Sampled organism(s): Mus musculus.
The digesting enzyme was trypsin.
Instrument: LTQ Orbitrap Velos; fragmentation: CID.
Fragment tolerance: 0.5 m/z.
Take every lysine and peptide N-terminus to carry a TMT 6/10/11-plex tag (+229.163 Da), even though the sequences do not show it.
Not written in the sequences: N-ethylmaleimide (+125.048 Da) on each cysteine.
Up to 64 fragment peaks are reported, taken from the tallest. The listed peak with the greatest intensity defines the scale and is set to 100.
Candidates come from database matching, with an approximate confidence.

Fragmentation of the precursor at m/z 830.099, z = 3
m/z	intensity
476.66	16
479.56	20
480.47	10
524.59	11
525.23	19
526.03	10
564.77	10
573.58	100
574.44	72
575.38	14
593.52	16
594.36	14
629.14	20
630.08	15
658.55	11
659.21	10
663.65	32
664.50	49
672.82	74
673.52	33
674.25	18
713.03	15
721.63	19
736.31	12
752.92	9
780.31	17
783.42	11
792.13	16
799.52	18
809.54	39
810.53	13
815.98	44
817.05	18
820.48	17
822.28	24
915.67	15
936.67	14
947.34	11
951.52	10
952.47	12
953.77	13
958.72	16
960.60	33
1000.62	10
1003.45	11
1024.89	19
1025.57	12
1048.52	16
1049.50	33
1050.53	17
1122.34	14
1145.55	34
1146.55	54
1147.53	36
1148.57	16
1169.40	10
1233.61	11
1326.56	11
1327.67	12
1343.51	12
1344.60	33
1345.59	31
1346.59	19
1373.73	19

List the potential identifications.
GVSTVFHCASPPPYSNNK (95%)

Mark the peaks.
573.58 → y8++
672.82 → b10++ or y15+++
1145.55 → y8+
673.52 → b5+
663.65 → b10-H2O++
629.14 → b9++
479.56 → b7++
820.48 → b6+
1048.52 → y7+
593.52 → b8++
951.52 → y6+